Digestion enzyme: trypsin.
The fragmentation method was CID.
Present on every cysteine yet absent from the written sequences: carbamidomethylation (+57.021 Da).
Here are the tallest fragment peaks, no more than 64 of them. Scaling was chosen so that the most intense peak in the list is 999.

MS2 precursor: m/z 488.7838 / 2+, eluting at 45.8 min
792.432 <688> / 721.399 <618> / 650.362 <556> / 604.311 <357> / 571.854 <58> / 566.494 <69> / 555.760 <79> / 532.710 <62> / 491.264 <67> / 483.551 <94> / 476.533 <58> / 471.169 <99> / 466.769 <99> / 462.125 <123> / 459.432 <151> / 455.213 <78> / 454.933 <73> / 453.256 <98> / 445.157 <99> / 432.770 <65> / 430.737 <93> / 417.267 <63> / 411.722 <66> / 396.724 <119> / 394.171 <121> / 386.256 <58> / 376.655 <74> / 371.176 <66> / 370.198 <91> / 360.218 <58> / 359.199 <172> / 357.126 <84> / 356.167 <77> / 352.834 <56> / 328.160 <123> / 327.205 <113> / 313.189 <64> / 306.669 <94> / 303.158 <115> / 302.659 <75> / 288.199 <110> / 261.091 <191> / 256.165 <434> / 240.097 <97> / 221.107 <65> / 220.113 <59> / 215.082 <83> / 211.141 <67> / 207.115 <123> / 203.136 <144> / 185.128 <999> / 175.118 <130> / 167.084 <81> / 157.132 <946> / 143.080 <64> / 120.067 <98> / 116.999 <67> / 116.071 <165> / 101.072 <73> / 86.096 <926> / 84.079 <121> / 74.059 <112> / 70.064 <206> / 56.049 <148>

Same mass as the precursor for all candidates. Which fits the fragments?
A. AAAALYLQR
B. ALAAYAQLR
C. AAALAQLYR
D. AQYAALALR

B

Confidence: confident, 99%
Ion assignments: y1+ = 175.118, y2+ = 288.199, y5+ = 650.362, y6+ = 721.399, y7+ = 792.432, y7++ = 396.724, y8++ = 453.256, b2+ = 185.128, b3+ = 256.165, b4+ = 327.205, a2+ = 157.132, int AA = 143.080, imm. L/I = 86.096, imm. Q = 101.072